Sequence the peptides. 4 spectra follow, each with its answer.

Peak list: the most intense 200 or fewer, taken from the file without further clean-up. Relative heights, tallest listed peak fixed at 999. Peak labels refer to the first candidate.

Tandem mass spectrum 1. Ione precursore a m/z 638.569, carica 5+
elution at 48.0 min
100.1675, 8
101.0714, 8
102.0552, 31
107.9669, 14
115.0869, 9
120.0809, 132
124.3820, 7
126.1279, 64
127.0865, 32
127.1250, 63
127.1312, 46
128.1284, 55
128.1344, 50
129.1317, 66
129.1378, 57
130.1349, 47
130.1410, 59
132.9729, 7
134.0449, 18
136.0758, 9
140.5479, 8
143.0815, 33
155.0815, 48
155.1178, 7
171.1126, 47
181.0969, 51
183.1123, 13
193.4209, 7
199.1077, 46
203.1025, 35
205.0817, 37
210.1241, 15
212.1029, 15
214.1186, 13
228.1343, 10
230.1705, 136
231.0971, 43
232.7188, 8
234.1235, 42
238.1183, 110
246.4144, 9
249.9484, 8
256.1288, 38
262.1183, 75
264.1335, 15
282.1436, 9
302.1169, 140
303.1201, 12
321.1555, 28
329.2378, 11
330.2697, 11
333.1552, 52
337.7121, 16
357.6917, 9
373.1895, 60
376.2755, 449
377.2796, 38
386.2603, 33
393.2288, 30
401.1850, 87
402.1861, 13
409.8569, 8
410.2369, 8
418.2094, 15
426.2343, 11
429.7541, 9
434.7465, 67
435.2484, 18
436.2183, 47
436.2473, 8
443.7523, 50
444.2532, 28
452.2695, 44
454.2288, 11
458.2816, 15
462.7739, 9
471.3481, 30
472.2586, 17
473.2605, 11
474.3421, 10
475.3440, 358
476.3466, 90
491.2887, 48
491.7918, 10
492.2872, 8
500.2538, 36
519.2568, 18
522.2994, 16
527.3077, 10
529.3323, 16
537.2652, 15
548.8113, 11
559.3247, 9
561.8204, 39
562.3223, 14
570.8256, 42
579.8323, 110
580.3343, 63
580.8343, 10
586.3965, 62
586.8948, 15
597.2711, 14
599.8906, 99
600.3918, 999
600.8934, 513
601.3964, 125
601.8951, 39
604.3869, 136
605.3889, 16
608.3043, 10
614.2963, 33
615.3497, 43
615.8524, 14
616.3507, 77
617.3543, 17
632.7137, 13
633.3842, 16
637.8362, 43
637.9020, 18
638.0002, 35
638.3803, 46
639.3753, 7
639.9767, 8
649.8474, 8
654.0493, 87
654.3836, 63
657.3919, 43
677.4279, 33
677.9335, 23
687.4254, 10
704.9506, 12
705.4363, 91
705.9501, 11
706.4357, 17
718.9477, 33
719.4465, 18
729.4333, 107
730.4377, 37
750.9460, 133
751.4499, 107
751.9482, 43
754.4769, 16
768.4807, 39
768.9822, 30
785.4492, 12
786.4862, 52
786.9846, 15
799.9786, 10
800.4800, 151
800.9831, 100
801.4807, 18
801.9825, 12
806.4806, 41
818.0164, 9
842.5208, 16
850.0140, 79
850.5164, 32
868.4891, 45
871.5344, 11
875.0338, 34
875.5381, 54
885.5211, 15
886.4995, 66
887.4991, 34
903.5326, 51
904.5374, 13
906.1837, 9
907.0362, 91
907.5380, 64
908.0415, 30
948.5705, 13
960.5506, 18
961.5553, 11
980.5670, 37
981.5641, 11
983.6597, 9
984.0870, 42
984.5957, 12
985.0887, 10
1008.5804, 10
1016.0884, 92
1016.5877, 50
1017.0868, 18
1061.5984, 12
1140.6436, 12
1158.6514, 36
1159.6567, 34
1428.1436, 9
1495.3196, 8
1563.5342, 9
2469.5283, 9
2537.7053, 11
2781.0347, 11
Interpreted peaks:
102.0552	E immonium
120.0809	F immonium
126.1279	tag reporter
127.0865	internal PG-CO
127.1250	tag reporter
127.1312	tag reporter
128.1284	tag reporter
128.1344	tag reporter
129.1317	tag reporter
129.1378	tag reporter
130.1349	tag reporter
130.1410	tag reporter
155.0815	internal PG
171.1126	internal GI
181.0969	internal PT-H2O
199.1077	internal PT
203.1025	internal TT
214.1186	internal VN
230.1705	intact tag
231.0971	internal ET
234.1235	internal NF-CO
238.1183	internal PTG-H2O
256.1288	internal PTG
262.1183	internal NF
302.1169	internal PGM[Oxidation]
303.1201	internal PGM[Oxidation] M+1
329.2378	b1
333.1552	internal NFA
376.2755	y1
377.2796	y1 M+1
401.1850	internal PGM[Oxidation]V
402.1861	internal PGM[Oxidation]V M+1
443.7523	y6-NH3²⁺
444.2532	y6-NH3²⁺ M+1
452.2695	y6²⁺
454.2288	internal PTGPT
458.2816	b2
471.3481	internal LK[TMT6plex]
475.3440	y2
476.3466	y2 M+1
500.2538	internal PGM[Oxidation]VV
522.2994	y8-H2O²⁺
559.3247	b3
570.8256	y9-H2O²⁺
579.8323	y9²⁺
580.3343	y9²⁺ M+1
580.8343	y9²⁺ M+2
600.3918	b7²⁺
600.8934	b7²⁺ M+1
601.3964	b7²⁺ M+2
601.8951	b7²⁺ M+3
604.3869	y3
605.3889	y3 M+1
614.2963	internal PGM[Oxidation]VVN
615.3497	y10²⁺
615.8524	y10²⁺ M+1
616.3507	b4
617.3543	b4 M+1
677.4279	b9²⁺
677.9335	b9²⁺ M+1
687.4254	y4-H2O
705.4363	y4
706.4357	y4 M+1
729.4333	b5
730.4377	b5 M+1
750.9460	b10²⁺
751.4499	b10²⁺ M+1
751.9482	b10²⁺ M+2
800.4800	b11²⁺
800.9831	b11²⁺ M+1
801.4807	b11²⁺ M+2
801.9825	b11²⁺ M+3
806.4806	y5
842.5208	b6
850.0140	b12²⁺
850.5164	b12²⁺ M+1
885.5211	y6-H2O
886.4995	y6-NH3
887.4991	y6-NH3 M+1
903.5326	y6
904.5374	y6 M+1
907.0362	b13²⁺
907.5380	b13²⁺ M+1
908.0415	b13²⁺ M+2
960.5506	y7
961.5553	y7 M+1
980.5670	b14²⁺
1016.0884	b15²⁺
1016.5877	b15²⁺ M+1
1017.0868	b15²⁺ M+2
1061.5984	y8
1140.6436	y9-H2O
1158.6514	y9
1159.6567	y9 M+1
Best hit: [TMT6plex]-VETGILK[TMT6plex]PGM[Oxidation]VVNFAPTGPTTEVK[TMT6plex]
Match confidence: almost certain
Mods: a TMT 6/10/11-plex tag on the N-terminus, a TMT 6/10/11-plex tag on K7, oxidation on M10 and a TMT 6/10/11-plex tag on K24
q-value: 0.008

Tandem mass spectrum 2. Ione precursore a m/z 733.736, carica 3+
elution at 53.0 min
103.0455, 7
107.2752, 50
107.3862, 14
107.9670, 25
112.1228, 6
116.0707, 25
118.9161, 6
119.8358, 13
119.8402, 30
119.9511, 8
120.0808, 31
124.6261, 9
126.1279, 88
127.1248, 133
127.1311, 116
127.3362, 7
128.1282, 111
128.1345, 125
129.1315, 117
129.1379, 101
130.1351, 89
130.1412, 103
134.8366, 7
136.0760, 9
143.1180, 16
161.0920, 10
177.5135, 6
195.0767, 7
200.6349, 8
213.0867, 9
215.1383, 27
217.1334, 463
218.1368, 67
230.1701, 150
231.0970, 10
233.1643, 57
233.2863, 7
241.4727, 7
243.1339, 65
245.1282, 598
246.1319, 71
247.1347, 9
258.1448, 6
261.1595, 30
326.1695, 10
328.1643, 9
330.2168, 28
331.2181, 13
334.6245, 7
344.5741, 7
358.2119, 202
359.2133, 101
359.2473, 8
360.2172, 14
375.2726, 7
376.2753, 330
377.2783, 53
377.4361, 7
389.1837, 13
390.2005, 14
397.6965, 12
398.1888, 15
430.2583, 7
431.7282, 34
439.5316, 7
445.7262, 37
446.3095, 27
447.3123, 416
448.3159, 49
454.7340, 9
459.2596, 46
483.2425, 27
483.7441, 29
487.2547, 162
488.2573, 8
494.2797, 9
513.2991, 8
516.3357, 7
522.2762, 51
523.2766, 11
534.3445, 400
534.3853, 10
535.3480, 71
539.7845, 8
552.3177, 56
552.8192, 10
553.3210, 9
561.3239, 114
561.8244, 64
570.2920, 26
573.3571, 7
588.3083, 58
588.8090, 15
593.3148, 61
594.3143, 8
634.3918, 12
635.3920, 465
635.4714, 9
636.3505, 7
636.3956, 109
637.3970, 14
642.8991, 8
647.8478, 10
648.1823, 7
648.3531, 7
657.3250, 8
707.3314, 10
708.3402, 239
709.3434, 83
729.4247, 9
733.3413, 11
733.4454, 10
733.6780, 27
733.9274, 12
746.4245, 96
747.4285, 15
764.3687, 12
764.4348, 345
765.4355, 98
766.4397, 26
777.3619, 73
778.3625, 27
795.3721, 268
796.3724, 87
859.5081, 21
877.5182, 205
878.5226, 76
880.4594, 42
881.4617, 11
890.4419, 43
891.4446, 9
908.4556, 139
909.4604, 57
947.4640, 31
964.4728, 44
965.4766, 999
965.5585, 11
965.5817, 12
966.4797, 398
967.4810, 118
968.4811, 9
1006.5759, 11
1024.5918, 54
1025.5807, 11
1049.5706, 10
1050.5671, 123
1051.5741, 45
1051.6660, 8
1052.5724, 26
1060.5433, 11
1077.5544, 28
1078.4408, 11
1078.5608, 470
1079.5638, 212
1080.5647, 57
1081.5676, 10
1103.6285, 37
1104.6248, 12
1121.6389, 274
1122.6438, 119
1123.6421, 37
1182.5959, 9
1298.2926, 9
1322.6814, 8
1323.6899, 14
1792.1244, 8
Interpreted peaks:
120.0808	F immonium
126.1279	tag reporter
127.1248	tag reporter
127.1311	tag reporter
128.1282	tag reporter
128.1345	tag reporter
129.1315	tag reporter
129.1379	tag reporter
130.1351	tag reporter
130.1412	tag reporter
136.0760	Y immonium
213.0867	internal ET-H2O
215.1383	internal LE-CO
217.1334	internal PF-CO
218.1368	internal PF-CO M+1
230.1701	intact tag
231.0970	internal ET
233.1643	internal FL-CO
243.1339	internal LE
245.1282	internal PF
246.1319	internal PF M+1
247.1347	internal PF M+2
258.1448	internal SLG
261.1595	internal FL
358.2119	internal IPF
359.2133	internal IPF M+1
359.2473	y1-NH3
360.2172	internal IPF M+2
376.2753	y1
377.2783	y1 M+1
390.2005	internal FLE
430.2583	y6-H2O²⁺
447.3123	y2
448.3159	y2 M+1
487.2547	internal PFLE
488.2573	internal PFLE M+1
494.2797	a2
516.3357	y3-H2O
522.2762	b2
523.2766	b2 M+1
534.3445	y3
535.3480	y3 M+1
552.3177	y8-H2O²⁺
552.8192	y8-H2O²⁺ M+1
553.3210	y8-H2O²⁺ M+2
561.3239	y8²⁺
561.8244	y8²⁺ M+1
593.3148	b3
594.3143	b3 M+1
635.3920	y4
636.3956	y4 M+1
637.3970	y4 M+2
708.3402	b4
709.3434	b4 M+1
764.4348	y5
765.4355	y5 M+1
766.4397	y5 M+2
777.3619	b5-H2O
778.3625	b5-H2O M+1
795.3721	b5
796.3724	b5 M+1
859.5081	y6-H2O
877.5182	y6
878.5226	y6 M+1
880.4594	a6
881.4617	a6 M+1
890.4419	b6-H2O
891.4446	b6-H2O M+1
908.4556	b6
909.4604	b6 M+1
947.4640	b7-H2O
965.4766	b7
966.4797	b7 M+1
967.4810	b7 M+2
968.4811	b7 M+3
1006.5759	y7-H2O
1024.5918	y7
1050.5671	a8
1051.5741	a8 M+1
1052.5724	a8 M+2
1060.5433	b8-H2O
1078.5608	b8
1079.5638	b8 M+1
1080.5647	b8 M+2
1081.5676	b8 M+3
1103.6285	y8-H2O
1104.6248	y8-H2O M+1
1121.6389	y8
1122.6438	y8 M+1
1123.6421	y8 M+2
1322.6814	b10
Best hit: [TMT6plex]-EYADSLGIPFLETSAK[TMT6plex]
Match confidence: almost certain
Mods: a TMT 6/10/11-plex tag on the N-terminus and a TMT 6/10/11-plex tag on K16
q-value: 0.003

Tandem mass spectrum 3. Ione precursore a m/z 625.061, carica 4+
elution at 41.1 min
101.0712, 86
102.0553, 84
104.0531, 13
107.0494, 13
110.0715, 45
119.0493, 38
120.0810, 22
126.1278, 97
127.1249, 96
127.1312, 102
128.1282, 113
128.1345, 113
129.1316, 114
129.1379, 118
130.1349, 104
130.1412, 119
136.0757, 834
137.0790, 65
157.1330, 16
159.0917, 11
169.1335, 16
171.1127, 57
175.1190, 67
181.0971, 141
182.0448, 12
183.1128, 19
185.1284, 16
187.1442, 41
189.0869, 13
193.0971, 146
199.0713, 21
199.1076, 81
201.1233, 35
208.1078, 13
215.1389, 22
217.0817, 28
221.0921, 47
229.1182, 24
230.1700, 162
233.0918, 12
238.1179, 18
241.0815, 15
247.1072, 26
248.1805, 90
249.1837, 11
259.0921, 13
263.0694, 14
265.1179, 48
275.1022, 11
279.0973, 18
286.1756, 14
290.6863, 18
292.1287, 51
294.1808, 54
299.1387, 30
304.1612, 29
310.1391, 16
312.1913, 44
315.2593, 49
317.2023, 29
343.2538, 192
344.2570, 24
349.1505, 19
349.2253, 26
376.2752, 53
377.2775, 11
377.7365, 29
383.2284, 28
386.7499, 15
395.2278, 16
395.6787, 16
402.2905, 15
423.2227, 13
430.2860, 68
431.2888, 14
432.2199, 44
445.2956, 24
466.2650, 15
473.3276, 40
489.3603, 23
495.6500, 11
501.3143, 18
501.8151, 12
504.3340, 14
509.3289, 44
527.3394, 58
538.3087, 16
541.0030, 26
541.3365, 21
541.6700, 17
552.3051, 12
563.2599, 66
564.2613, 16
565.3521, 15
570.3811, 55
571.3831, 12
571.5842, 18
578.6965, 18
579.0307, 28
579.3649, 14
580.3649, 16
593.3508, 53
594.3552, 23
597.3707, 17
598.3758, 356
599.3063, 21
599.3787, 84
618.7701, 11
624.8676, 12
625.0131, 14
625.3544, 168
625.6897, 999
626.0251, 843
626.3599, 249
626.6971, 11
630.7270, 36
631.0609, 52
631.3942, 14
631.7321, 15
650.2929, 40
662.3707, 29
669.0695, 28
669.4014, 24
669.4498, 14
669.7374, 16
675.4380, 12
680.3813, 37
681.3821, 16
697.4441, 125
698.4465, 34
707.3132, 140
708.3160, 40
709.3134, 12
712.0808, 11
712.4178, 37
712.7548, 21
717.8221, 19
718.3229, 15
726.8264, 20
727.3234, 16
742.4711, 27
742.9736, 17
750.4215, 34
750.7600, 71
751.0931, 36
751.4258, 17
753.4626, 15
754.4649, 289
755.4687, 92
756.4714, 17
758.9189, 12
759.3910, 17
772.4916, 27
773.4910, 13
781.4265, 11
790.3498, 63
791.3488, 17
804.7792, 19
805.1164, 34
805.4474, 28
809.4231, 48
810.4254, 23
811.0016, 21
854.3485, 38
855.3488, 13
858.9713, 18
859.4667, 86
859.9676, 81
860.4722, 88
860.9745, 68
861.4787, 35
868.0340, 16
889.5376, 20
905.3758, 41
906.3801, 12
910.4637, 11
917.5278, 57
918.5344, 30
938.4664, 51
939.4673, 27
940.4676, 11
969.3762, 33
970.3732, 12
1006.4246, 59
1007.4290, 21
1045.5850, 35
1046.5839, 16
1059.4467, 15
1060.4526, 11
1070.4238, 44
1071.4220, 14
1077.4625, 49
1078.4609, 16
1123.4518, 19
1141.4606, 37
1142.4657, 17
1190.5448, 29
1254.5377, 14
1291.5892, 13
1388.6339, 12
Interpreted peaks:
101.0712	Q immonium
102.0553	E immonium
104.0531	M immonium
126.1278	tag reporter
127.1249	tag reporter
127.1312	tag reporter
128.1282	tag reporter
128.1345	tag reporter
129.1316	tag reporter
129.1379	tag reporter
130.1349	tag reporter
130.1412	tag reporter
136.0757	Y immonium
137.0790	Y immonium M+1
157.1330	internal LA-CO
171.1127	internal AV
175.1190	y1
181.0971	internal PT-H2O
185.1284	internal LA
187.1442	internal TL-CO
189.0869	internal TD-CO
193.0971	internal GY-CO
199.0713	internal TD-H2O
199.1076	internal PT
215.1389	internal TL
217.0817	internal TD
221.0921	internal GY
230.1700	intact tag
263.0694	internal DM[Oxidation]
286.1756	internal TLA
292.1287	internal YQ
294.1808	internal PTL-H2O
304.1612	y2
312.1913	internal PTL
315.2593	a1
343.2538	b1
344.2570	b1 M+1
349.1505	internal GYQ
383.2284	internal PTLA
432.2199	y3
509.3289	b3-H2O
527.3394	b3
563.2599	y4
564.2613	y4 M+1
570.3811	a4
571.3831	a4 M+1
580.3649	b4-H2O
598.3758	b4
599.3063	internal PTLATD
599.3787	b4 M+1
618.7701	y11-H2O²⁺
650.2929	y5
669.4498	a5
697.4441	b5
698.4465	b5 M+1
707.3132	y6
708.3160	y6 M+1
709.3134	y6 M+2
717.8221	y13-H2O²⁺
718.3229	y13-H2O²⁺ M+1
726.8264	y13²⁺
727.3234	y13²⁺ M+1
754.4649	b6
755.4687	b6 M+1
756.4714	b6 M+2
790.3498	y7-CH4SO
791.3488	y7-CH4SO M+1
854.3485	y7
855.3488	y7 M+1
889.5376	a7
905.3758	y8-CH4SO
906.3801	y8-CH4SO M+1
917.5278	b7
918.5344	b7 M+1
969.3762	y8
970.3732	y8 M+1
1006.4246	y9-CH4SO
1007.4290	y9-CH4SO M+1
1045.5850	b8
1046.5839	b8 M+1
1070.4238	y9
1071.4220	y9 M+1
1077.4625	y10-CH4SO
1078.4609	y10-CH4SO M+1
1123.4518	y10-H2O
1141.4606	y10
1142.4657	y10 M+1
1190.5448	y11-CH4SO
1254.5377	y11
1291.5892	y12-CH4SO
Best hit: [TMT6plex]-IPSAVGYQPTLATDM[Oxidation]GSMQER
Match confidence: almost certain
Mods: a TMT 6/10/11-plex tag on the N-terminus and oxidation on M15
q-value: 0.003

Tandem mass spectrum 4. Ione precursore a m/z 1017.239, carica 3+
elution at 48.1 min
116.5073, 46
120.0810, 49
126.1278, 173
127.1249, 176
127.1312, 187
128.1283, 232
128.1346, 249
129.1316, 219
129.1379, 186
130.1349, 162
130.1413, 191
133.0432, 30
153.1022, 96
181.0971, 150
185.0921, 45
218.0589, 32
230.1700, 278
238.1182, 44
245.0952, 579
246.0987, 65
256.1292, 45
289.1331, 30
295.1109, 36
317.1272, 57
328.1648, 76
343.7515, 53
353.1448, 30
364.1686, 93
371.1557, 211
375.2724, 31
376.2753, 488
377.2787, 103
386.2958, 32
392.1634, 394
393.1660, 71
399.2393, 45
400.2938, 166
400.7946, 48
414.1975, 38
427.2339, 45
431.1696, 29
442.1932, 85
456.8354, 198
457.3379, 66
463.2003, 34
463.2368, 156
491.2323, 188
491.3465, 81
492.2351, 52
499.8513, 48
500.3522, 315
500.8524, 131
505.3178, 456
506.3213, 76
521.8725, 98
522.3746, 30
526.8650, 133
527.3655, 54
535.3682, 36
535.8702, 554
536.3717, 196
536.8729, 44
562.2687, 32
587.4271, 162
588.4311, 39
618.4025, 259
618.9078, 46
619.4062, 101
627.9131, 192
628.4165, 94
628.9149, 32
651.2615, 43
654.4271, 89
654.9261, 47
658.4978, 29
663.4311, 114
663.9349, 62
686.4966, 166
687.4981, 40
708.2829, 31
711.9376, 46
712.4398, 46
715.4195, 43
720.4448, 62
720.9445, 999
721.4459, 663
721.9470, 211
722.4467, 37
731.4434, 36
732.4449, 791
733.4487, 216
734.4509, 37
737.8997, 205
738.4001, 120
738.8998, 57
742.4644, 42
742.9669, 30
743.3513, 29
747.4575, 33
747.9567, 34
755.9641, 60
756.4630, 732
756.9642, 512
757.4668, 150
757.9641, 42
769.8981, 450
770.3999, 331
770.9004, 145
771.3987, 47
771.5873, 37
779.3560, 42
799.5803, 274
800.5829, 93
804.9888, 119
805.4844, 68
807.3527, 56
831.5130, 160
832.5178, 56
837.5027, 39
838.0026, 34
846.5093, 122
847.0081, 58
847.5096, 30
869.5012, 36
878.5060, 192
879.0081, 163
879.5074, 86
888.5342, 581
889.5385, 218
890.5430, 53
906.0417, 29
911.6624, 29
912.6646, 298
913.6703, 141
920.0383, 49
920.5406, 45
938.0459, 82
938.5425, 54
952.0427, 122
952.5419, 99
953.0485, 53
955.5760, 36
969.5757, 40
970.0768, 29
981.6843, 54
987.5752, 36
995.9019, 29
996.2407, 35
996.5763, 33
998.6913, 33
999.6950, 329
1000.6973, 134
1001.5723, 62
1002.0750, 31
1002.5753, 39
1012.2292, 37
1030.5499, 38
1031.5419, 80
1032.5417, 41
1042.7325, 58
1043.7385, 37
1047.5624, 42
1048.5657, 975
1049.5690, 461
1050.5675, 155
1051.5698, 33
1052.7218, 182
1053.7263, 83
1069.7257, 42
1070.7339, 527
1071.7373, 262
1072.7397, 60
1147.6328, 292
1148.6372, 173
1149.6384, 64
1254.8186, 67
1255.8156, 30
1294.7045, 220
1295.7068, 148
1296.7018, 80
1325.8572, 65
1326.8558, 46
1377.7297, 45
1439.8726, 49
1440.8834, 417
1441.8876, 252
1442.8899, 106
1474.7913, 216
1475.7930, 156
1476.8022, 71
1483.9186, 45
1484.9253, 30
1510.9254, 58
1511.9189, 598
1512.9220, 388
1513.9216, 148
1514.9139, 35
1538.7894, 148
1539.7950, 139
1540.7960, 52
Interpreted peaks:
120.0810	F immonium
126.1278	tag reporter
127.1249	tag reporter
127.1312	tag reporter
128.1283	tag reporter
128.1346	tag reporter
129.1316	tag reporter
129.1379	tag reporter
130.1349	tag reporter
130.1413	tag reporter
133.0432	C(cam) immonium
185.0921	internal PS
218.0589	internal C[Carbamidomethyl]G
230.1700	intact tag
238.1182	internal SAP-H2O
245.0952	internal PM[Oxidation]
246.0987	internal PM[Oxidation] M+1
256.1292	internal SAP
295.1109	internal M[Oxidation]F
317.1272	internal VC[Carbamidomethyl]G
343.7515	b2²⁺
371.1557	internal PSAD
376.2753	y1
377.2787	y1 M+1
392.1634	internal PM[Oxidation]F
393.1660	internal PM[Oxidation]F M+1
400.2938	b3²⁺
400.7946	b3²⁺ M+1
431.1696	internal C[Carbamidomethyl]GVN
442.1932	internal PSADA
456.8354	b4²⁺
457.3379	b4²⁺ M+1
463.2003	internal APM[Oxidation]F
491.2323	internal PM[Oxidation]FV
491.3465	b5-H2O²⁺
492.2351	internal PM[Oxidation]FV M+1
500.3522	b5²⁺
500.8524	b5²⁺ M+1
505.3178	y2
506.3213	y2 M+1
526.8650	b6-H2O²⁺
527.3655	b6-H2O²⁺ M+1
535.8702	b6²⁺
536.3717	b6²⁺ M+1
536.8729	b6²⁺ M+2
587.4271	b1
588.4311	b1 M+1
618.4025	y3
619.4062	y3 M+1
627.9131	b8²⁺
628.4165	b8²⁺ M+1
628.9149	b8²⁺ M+2
651.2615	internal PM[Oxidation]FVC[Carbamidomethyl]
654.4271	b9-H2O²⁺
654.9261	b9-H2O²⁺ M+1
658.4978	a2
663.4311	b9²⁺
663.9349	b9²⁺ M+1
686.4966	b2
687.4981	b2 M+1
708.2829	internal PM[Oxidation]FVC[Carbamidomethyl]G
711.9376	b10-H2O²⁺
712.4398	b10-H2O²⁺ M+1
715.4195	y4-NH3
720.9445	b10²⁺
721.4459	b10²⁺ M+1
721.9470	b10²⁺ M+2
722.4467	b10²⁺ M+3
732.4449	y4
733.4487	y4 M+1
734.4509	y4 M+2
737.8997	y11-CH4SO²⁺
738.4001	y11-CH4SO²⁺ M+1
738.8998	y11-CH4SO²⁺ M+2
747.4575	b11-H2O²⁺
747.9567	b11-NH3²⁺
756.4630	b11²⁺
756.9642	b11²⁺ M+1
757.4668	b11²⁺ M+2
757.9641	b11²⁺ M+3
769.8981	y11²⁺
770.3999	y11²⁺ M+1
770.9004	y11²⁺ M+2
771.3987	y11²⁺ M+3
771.5873	a3
799.5803	b3
800.5829	b3 M+1
804.9888	b12²⁺
805.4844	b12²⁺ M+1
831.5130	y5
832.5178	y5 M+1
869.5012	b13-H2O²⁺
878.5060	b13²⁺
879.0081	b13²⁺ M+1
879.5074	b13²⁺ M+2
888.5342	y6
889.5385	y6 M+1
890.5430	y6 M+2
912.6646	b4
913.6703	b4 M+1
952.0427	b14²⁺
952.5419	b14²⁺ M+1
953.0485	b14²⁺ M+2
981.6843	b5-H2O
995.9019	precursor-CH4SO³⁺
996.2407	precursor-CH4SO³⁺ M+1
996.5763	precursor-CH4SO³⁺ M+2
999.6950	b5
1000.6973	b5 M+1
1001.5723	b15²⁺
1002.0750	b15²⁺ M+1
1002.5753	b15²⁺ M+2
1030.5499	y7-H2O
1031.5419	y7-NH3
1032.5417	y7-NH3 M+1
1042.7325	a6
1043.7385	a6 M+1
1048.5657	y7
1049.5690	y7 M+1
1050.5675	y7 M+2
1051.5698	y7 M+3
1052.7218	b6-H2O
1053.7263	b6-H2O M+1
1070.7339	b6
1071.7373	b6 M+1
1072.7397	b6 M+2
1147.6328	y8
1148.6372	y8 M+1
1149.6384	y8 M+2
1254.8186	b8
1255.8156	b8 M+1
1294.7045	y9
1295.7068	y9 M+1
1296.7018	y9 M+2
1325.8572	b9
1326.8558	b9 M+1
1377.7297	y10-CH4SO
1440.8834	b10
1441.8876	b10 M+1
1442.8899	b10 M+2
1474.7913	y11-CH4SO
1475.7930	y11-CH4SO M+1
1476.8022	y11-CH4SO M+2
1483.9186	a11
1484.9253	a11 M+1
1511.9189	b11
1512.9220	b11 M+1
1513.9216	b11 M+2
1514.9139	b11 M+3
1538.7894	y11
1539.7950	y11 M+1
1540.7960	y11 M+2
Best hit: [TMT6plex]-K[TMT6plex]VIISAPSADAPM[Oxidation]FVC[Carbamidomethyl]GVNLEK[TMT6plex]
Match confidence: almost certain
Mods: a TMT 6/10/11-plex tag on the N-terminus, a TMT 6/10/11-plex tag on K1, oxidation on M13, carbamidomethylation on C16 and a TMT 6/10/11-plex tag on K22
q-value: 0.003

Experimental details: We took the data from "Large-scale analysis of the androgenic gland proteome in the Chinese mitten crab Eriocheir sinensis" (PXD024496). The sample was prepared from Eriocheir sinensis. Digestion enzyme: trypsin. MS2 spectra: HCD, acquired on Q Exactive HF.